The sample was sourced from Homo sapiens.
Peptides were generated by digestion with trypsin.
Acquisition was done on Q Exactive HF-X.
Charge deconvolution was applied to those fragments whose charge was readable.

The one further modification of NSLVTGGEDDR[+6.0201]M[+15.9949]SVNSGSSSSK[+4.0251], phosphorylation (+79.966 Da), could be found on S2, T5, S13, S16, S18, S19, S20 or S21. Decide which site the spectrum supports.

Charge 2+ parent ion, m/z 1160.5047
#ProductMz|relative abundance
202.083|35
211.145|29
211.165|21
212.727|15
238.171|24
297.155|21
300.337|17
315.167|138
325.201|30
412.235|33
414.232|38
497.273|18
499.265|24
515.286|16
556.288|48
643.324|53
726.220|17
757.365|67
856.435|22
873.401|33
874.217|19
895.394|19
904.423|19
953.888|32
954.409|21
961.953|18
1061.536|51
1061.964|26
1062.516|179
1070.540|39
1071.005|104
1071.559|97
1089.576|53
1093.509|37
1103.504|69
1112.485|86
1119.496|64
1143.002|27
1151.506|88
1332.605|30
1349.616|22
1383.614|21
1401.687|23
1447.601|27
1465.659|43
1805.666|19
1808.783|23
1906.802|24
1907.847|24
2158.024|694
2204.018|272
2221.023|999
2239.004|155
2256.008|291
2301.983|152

Answer: S13 (NSLVTGGEDDR[+6.0201]M[+15.9949]S[+79.9663]VNSGSSSSK[+4.0251]). y7 at 643.324, y8 at 757.365 and y9 at 856.435 can be explained by S13 but not by S16. y6 at 556.288, y7 at 643.324 and y8 at 757.365 can be explained by S13 but not by S18. On the basis of y6 at 556.288, y7 at 643.324 and y8 at 757.365, the site that fits is S13, not S19.

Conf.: near certain
Fragment assignments:
mz,ion
315.167,b3
1151.506,precursor-18(2+)
1103.504,y21(2+)
757.365,y8
643.324,y7
556.288,y6
1465.659,b14-98
414.232,b4
202.083,b2
412.235,y4
873.401,b9
953.888,y18(2+)
1332.605,y12
325.201,y3
1447.601,y13
238.171,y2
1906.802,y18
499.265,y5
1907.847,y19-98
1808.783,y18-98
856.435,y9
1349.616,y13-98
1383.614,y13-64
297.155,b3-18
497.273,b5-18
515.286,b5